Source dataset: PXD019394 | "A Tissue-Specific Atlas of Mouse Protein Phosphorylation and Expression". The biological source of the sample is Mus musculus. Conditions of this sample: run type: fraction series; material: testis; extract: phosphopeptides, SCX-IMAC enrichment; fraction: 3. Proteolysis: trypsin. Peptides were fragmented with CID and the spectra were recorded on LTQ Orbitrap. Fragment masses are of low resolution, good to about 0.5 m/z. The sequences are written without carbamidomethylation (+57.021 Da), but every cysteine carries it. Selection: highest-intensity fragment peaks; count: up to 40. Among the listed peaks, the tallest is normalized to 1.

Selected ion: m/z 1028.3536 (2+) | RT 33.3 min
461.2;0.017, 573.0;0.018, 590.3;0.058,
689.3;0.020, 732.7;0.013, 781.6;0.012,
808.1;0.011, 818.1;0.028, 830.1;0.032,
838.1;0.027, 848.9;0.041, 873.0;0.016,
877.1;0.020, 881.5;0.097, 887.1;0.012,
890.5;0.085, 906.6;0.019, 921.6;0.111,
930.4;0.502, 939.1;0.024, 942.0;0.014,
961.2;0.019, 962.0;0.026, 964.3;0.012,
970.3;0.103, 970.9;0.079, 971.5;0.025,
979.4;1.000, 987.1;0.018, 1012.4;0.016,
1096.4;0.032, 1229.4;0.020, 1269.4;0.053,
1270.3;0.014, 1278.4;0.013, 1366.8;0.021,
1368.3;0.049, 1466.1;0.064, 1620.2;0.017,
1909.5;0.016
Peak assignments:
461.2 → y4
590.3 → y5
689.3 → y6
1909.5 → b16
1096.4 → y9-18
830.1 → y14-98(2+)
1269.4 → b11-98
1368.3 → b12-98
979.4 → parent-98(2+)
1270.3 → b11-98 isotope
Possible identities:
1. GQLHGS[Phospho]S[Phospho]DES[Phospho]EVENEAK | 0.85
2. something unlisted | 0.15
Modified residues: phosphorylation on S6, phosphorylation on S7 and phosphorylation on S10 | Bonds covered: 4 of 16 | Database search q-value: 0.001 | Source protein: U3 small nucleolar RNA-associated protein 18 homolog (Utp18, Q5SSI6) | Residues: 109-125 | Taxon: Mus musculus